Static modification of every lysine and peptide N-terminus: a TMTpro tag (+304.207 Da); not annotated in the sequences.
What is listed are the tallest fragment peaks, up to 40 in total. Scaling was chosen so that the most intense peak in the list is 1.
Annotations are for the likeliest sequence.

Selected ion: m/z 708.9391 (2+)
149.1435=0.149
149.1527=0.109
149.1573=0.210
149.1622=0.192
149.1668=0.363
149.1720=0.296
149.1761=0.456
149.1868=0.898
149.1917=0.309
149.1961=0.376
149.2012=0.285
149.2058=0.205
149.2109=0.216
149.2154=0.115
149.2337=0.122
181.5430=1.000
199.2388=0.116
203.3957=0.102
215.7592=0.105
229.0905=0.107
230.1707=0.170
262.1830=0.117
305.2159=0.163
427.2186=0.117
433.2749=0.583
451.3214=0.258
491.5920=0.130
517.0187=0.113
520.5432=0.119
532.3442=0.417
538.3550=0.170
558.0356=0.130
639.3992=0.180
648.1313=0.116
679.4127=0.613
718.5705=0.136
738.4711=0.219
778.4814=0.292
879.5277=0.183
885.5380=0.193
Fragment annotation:
| m/z | ion |
|---|---|
| 451.32 | y1 +K |
| 538.36 | y2 +S |
| 639.40 | y3 +T |
| 738.47 | y4 +V |
| 885.54 | y5 +F |
| 433.27 | b1 +Q |
| 532.34 | b2 +V |
| 679.41 | b3 +F |
| 778.48 | b4 +V |
| 879.53 | b5 +T |
| 305.22 | intact tag |
Interpretation: QVFVTSK
Match confidence: almost certain, 99%
Mods: only the fixed ones
Molecular formula: C53[13C]14H111N11[15N]4O17
Monoisotopic mass: 1415.8633 Da
Error: +0.2 ppm
Explained intensity: 32%
Cleavages seen: 6 of 6

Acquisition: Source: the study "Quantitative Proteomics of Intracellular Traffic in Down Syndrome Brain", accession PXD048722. This sample is of Mus musculus origin. Sample conditions: strain: Ts65Dn x B6C3F1 offspring; material: cerebral cortex synaptic fraction; extract: Triton-insoluble synaptic fraction. Protein cleavage by trypsin. Instrument | Orbitrap Fusion.